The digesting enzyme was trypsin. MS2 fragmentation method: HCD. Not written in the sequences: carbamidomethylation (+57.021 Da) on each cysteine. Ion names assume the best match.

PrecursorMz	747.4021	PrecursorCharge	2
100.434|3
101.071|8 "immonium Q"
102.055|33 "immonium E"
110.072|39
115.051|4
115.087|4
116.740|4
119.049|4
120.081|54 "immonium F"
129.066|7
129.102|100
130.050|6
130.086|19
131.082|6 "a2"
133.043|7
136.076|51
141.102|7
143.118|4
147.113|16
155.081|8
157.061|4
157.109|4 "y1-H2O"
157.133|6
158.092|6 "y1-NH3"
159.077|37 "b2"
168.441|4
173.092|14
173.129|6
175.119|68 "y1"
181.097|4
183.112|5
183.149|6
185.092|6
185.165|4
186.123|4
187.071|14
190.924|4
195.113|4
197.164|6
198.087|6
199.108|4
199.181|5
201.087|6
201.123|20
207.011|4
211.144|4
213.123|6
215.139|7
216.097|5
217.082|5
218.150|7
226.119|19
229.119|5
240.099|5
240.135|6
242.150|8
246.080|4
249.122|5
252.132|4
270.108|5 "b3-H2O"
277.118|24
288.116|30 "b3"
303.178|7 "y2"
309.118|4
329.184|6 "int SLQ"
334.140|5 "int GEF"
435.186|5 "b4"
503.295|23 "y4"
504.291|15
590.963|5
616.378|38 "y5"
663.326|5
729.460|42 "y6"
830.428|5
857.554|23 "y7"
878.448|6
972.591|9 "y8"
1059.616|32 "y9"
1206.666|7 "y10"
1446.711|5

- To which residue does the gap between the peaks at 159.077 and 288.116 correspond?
  Observed difference: 129.039. Matching residue: glutamate (E). Residue mass: 129.043.

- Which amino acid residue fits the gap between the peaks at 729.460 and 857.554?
  Subtraction gives 128.094, which matches the residue mass of lysine (K) (128.095).

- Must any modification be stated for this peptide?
  None.

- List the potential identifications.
  1. TGEFSDKLLSLQR [almost certain]

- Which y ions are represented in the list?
  y1, y2, y4, y5, y6, y7, y8, y9 and y10.

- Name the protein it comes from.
  Tripartite motif-containing protein 26 (TRIM26, Q12899), residues 283 to 295.

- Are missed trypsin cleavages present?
  1 in total, after K7.

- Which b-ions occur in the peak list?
  b2, b3 and b4.